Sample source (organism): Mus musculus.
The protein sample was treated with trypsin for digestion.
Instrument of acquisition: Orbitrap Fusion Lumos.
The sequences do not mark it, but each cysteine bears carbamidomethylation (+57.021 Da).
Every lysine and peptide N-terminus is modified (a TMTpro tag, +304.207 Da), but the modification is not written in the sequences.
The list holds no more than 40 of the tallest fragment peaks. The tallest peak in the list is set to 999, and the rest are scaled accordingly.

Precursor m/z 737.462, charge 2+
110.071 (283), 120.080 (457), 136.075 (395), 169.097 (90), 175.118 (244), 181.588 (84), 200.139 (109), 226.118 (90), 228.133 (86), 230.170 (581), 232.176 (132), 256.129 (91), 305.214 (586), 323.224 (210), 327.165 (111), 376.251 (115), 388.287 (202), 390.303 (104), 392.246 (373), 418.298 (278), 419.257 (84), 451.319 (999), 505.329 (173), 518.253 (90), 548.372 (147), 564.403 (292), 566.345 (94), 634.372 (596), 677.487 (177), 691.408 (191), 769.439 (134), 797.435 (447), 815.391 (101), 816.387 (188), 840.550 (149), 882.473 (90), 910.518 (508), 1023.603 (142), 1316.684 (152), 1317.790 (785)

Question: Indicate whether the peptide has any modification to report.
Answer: The answer is no.

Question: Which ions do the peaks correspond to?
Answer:
  451.32 y1
  564.40 y2
  677.49 y3
  840.55 y4
  392.25 b1
  505.33 b2
  634.37 b3
  797.44 b4
  910.52 b5
  1023.60 b6
  769.44 a4
  136.08 imm Y
  305.21 intact tag

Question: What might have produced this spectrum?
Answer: SLEYLLK (confidence 0.99)

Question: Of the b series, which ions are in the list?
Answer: b1, b2, b3, b4, b5 and b6.

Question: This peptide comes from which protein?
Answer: Monocyte differentiation antigen CD14 (Cd14, P10810), residues 61 to 67.